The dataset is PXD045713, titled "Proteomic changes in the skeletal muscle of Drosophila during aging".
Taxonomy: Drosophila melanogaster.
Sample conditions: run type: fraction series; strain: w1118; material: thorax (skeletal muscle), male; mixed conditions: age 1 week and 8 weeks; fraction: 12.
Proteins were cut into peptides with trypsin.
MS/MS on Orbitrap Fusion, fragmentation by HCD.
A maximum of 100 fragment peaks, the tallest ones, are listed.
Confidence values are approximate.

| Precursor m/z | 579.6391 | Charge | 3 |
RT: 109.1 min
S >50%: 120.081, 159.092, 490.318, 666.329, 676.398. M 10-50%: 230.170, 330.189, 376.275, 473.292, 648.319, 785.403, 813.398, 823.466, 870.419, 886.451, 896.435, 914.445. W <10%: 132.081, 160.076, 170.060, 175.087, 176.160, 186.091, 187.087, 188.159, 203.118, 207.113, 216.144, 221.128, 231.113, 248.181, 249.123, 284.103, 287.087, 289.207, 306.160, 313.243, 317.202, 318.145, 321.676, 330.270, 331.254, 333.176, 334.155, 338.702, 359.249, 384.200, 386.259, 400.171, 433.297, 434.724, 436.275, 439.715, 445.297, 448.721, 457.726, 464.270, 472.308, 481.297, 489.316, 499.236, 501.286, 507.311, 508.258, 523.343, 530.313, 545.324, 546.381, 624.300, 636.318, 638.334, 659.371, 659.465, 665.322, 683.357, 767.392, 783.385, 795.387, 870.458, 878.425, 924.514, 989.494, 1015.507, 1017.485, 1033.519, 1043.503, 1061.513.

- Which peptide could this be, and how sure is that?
  [TMT6plex]-SFDSFTFWNK[TMT6plex]
Probability: 99%
Other contenders: none found

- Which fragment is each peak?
  y1 (376.275), y2 (490.318), y3 (676.398), y3^2 (338.702), y4 (823.466), y5 (924.514), b1 (317.202), b2 (464.270), b4 (666.329), b5 (813.398), b6 (914.445), b7 (1061.513), y1-NH3 (359.249), y2-H2O (472.308), y2-NH3 (473.292), y3-NH3 (659.371), y3-NH3^2 (330.189), b4-H2O (648.319), b5-H2O (795.387), b6-H2O (896.435), b7-H2O (1043.503), a1 (289.207), a2 (436.275), a4 (638.334), a5 (785.403), a6 (886.451), a7 (1033.519), int(FT-CO) (221.128), int(FT-H2O) (231.113), int(FT) (249.123), int(FW-CO) (306.160), int(FW) (334.155), immonium F (120.081), immonium W (159.092), whole tag (230.170)

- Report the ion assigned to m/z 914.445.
  m/z 914.445, ion b6, the first 6 residues (SFDSFT), charge 1+.

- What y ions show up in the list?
  y1, y2, y3, y4 and y5.

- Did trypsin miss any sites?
  The peptide contains none.

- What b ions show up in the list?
  b1, b2, b4, b5, b6 and b7.